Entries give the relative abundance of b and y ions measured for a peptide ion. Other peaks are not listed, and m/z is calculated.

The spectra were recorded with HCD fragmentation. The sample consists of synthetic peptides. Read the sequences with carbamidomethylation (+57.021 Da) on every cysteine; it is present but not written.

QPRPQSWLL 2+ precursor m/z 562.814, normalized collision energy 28
132.102 51 y1
245.186 57 y2
382.220 4 b3
440.725 18 b7²⁺
497.267 25 b8²⁺
607.331 8 b5
694.363 33 b6
743.409 4 y6
880.442 100 b7
993.526 37 b8

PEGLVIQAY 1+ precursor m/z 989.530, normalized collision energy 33
182.081 7 y1
227.103 19 b2
284.124 43 b3
397.208 100 b4
496.277 82 b5
609.361 25 b6
737.419 13 b7
808.456 6 b8

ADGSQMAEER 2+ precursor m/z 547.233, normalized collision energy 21
175.119 12 y1
187.071 37 b2
244.093 17 b3
304.162 25 y2
331.125 23 b4
382.174 12 y6²⁺
425.690 8 y7²⁺
433.204 37 y3
454.201 46 y8²⁺
459.183 24 b5
504.241 95 y4
511.714 25 y9²⁺
590.224 24 b6
635.282 100 y5
661.261 11 b7
763.340 57 y6
790.304 9 b8
850.372 18 y7
907.394 57 y8
919.346 4 b9
1022.421 4 y9

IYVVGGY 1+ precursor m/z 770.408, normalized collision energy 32
182.081 11 y1
239.103 16 y2
277.155 100 b2
296.124 13 y3
376.223 47 b3
395.193 14 y4
475.292 1 b4
494.261 3 y5

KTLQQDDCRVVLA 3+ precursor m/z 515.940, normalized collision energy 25
203.139 17 y2
471.293 2 b4
573.272 5 b9²⁺
622.806 27 b10²⁺
658.835 6 y11²⁺
672.340 100 b11²⁺
714.378 1 b6
717.408 1 y6
728.882 51 b12²⁺
829.405 2 b7
832.435 1 y7

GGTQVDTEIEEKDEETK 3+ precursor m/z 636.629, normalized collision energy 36
115.050 10 b2
147.113 45 y1
216.098 24 b3
248.160 100 y2
344.156 6 b4
375.187 5 y6²⁺
377.203 13 y3
439.709 8 y7²⁺
443.225 5 b5
504.230 9 y8²⁺
506.246 39 y4
560.772 34 y9²⁺
621.273 60 y5
625.293 22 y10²⁺
675.817 41 y11²⁺
733.331 54 y12²⁺
749.368 51 y6
782.865 29 y13²⁺
846.894 2 y14²⁺
878.410 56 y7
1007.453 98 y8
1120.537 49 y9
1249.579 16 y10
1350.627 10 y11
1465.654 12 y12

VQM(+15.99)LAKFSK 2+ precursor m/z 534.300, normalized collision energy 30
147.113 52 y1
228.134 100 b2
234.145 17 y2
375.170 18 b3
381.213 24 y3
420.736 5 y7²⁺
484.765 60 y8²⁺
509.308 15 y4
580.345 30 y5
693.429 35 y6
834.454 5 b7
840.465 77 y7
921.486 4 b8

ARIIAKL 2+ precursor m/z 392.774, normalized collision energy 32
132.102 21 y1
228.146 17 b2
260.197 11 y2
327.227 1 b6²⁺
331.234 3 y3
341.230 17 b3
454.314 47 b4
525.351 100 b5
653.446 41 b6

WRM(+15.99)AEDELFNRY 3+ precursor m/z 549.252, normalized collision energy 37
182.081 27 y1
338.182 4 y2
343.188 4 b2
345.655 2 b5²⁺
403.169 6 b6²⁺
452.225 33 y3
490.223 5 b3
561.260 4 b4
599.294 100 y4
690.303 9 b5
712.378 31 y5
805.330 22 b6
841.420 10 y6
934.372 21 b7
956.447 10 y7

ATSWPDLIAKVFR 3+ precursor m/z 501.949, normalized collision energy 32
173.092 11 b2
175.119 5 y1
310.698 2 y5²⁺
322.187 3 y2
367.240 1 y6²⁺
421.256 7 y3
423.782 13 y7²⁺
481.295 7 y8²⁺
529.821 100 y9²⁺
549.351 10 y4
620.388 29 y5
622.861 12 y10²⁺
666.377 5 y11²⁺
733.472 16 y6
846.556 9 y7
961.583 10 y8
1058.636 33 y9

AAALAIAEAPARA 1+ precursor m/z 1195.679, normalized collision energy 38
143.081 13 b2
214.119 53 b3
246.156 7 y2
317.193 3 y3
327.203 78 b4
398.240 100 b5
414.246 54 y4
485.283 70 y5
511.324 27 b6
582.361 9 b7
614.326 5 y6
685.363 6 y7
711.404 8 b8
782.441 4 b9
798.447 4 y8
869.484 4 y9
982.568 3 y10
1106.632 6 b12
1124.642 88 y12

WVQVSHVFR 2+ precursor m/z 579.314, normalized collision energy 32
175.119 11 y1
286.155 24 b2
322.187 8 y2
323.177 3 y5²⁺
372.711 2 y6²⁺
414.214 14 b3
418.724 1 b7²⁺
421.256 10 y3
436.741 13 y7²⁺
486.275 12 y8²⁺
513.282 2 b4
558.315 12 y4
645.347 44 y5
737.373 2 b6
744.415 42 y6
836.441 2 b7
872.474 100 y7
971.542 17 y8
983.510 1 b8

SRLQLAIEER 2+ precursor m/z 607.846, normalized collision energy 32
175.119 53 y1
244.140 13 b2
304.162 100 y2
335.206 4 b6²⁺
357.224 5 b3
433.204 7 y3
485.283 5 b4
486.280 2 y8²⁺
546.288 9 y4
564.330 4 y9²⁺
598.367 6 b5
617.325 24 y5
669.404 16 b6
730.409 19 y6
782.488 19 b7
858.468 16 y7
911.531 63 b8
971.552 24 y8
1040.573 22 b9